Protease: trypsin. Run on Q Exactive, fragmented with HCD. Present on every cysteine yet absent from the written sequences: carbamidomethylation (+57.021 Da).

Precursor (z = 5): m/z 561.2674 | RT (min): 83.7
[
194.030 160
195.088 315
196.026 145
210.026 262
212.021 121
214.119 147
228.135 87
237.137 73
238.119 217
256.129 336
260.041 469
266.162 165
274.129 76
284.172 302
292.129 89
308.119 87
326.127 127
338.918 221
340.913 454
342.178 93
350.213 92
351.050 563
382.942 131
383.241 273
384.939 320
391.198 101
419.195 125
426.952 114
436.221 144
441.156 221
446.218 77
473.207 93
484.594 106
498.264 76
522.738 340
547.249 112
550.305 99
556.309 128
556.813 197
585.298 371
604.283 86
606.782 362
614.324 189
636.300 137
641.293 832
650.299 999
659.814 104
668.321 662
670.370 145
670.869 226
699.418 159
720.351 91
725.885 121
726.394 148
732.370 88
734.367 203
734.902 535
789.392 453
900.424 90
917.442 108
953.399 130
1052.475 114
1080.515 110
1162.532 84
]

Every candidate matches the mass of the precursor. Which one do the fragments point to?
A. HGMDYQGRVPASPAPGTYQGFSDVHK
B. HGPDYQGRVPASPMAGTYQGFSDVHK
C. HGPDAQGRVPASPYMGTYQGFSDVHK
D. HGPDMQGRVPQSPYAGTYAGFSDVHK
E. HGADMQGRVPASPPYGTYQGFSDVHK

A, which is HGMDYQGRVPASPAPGTYQGFSDVHK. Matched b and y ion counts: 16 for A, 9 for B, 9 for C, 7 for D and 10 for E.

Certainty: confident
Labelled peaks:
b12++ 650.299
b12-H2O++ 641.293
y12++ 668.321
y7+ 789.392
y5+ 585.298
b11++ 606.782
b9++ 522.738
internal-PAS 256.129
b2+ 195.088
y2+ 284.172
y3+ 383.241
b4+ 441.156
internal-PAS-H2O 238.119
y2-H2O+ 266.162
b3+ 326.127
internal-PGTY 419.195
internal-PGTYQ 547.249
y9+ 1080.515
y8+ 917.442
y12-NH3++ 659.814
b8++ 473.207
y8-NH3+ 900.424
internal-YQ 292.129
y6+ 732.370
b3-H2O+ 308.119
y4+ 498.264
internal-VH 237.137